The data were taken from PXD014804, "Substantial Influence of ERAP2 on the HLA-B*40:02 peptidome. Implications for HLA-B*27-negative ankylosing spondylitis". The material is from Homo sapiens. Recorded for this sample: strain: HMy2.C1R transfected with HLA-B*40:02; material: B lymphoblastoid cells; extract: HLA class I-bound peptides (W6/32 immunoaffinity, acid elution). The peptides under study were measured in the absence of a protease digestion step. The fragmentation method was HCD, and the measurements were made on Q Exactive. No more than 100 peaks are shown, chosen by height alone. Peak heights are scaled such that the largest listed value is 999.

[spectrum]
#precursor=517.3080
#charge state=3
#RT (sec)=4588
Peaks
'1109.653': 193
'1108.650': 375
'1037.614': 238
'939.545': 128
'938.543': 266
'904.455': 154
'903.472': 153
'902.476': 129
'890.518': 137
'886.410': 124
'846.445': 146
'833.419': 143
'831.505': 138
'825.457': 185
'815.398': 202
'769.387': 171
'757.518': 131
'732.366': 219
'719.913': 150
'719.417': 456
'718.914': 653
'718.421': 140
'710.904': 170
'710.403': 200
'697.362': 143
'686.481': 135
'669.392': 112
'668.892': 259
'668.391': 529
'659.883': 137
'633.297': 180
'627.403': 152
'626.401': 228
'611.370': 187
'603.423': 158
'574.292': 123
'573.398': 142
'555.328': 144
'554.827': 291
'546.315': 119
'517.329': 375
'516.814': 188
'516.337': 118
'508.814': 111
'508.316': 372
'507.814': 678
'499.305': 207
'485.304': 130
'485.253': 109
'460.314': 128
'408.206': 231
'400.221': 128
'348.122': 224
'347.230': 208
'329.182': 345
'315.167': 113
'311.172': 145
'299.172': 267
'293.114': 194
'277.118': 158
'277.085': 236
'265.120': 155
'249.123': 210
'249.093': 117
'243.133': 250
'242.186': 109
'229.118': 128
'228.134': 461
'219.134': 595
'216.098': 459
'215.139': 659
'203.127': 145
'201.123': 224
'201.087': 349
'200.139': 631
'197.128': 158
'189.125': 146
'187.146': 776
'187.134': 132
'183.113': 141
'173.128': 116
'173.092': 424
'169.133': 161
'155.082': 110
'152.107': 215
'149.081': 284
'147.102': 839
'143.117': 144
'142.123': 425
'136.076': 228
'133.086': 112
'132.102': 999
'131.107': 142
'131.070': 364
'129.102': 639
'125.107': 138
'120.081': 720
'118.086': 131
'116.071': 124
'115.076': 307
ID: LTNIAVLKHNLNSL (near certain)
Formula: C69H120N20O20
Theoretical neutral mass: 1548.8988 Da
Precursor mass error: +2.2 ppm
Share of listed intensity explained: 37%
Cleavages seen: 10 of 13
Protein: HLA class II histocompatibility antigen, DQ alpha 1 chain (HLA-DQA1, P01909)
Location: 85-98
Neutral mass: 1548.902 Da
Order taken from the database: H9-N12
Annotation: 132.102 -> y1, 187.146 -> a2, 197.128 -> b2-H2O, 201.123 -> y2-H2O, 215.139 -> b2, 219.134 -> y2, 299.172 -> internal NIA, 311.172 -> b3-H2O, 315.167 -> y3-H2O, 329.182 -> b3, 400.221 -> internal TNIA, 546.315 -> y10-NH3(2+), 554.827 -> y10(2+), 555.328 -> y10(2+) iso1, 611.370 -> y11(2+), 659.883 -> y12-NH3(2+), 668.391 -> y12(2+), 668.892 -> y12(2+) iso1, 669.392 -> y12(2+) iso2, 697.362 -> y6, 710.403 -> y13-NH3(2+), 710.904 -> y13-NH3(2+) iso1, 718.914 -> y13(2+), 719.417 -> y13(2+) iso1, 719.913 -> y13(2+) iso2, 825.457 -> y7, 938.543 -> y8, 939.545 -> y8 iso1, 1037.614 -> y9, 1108.650 -> y10, 1109.653 -> y10 iso1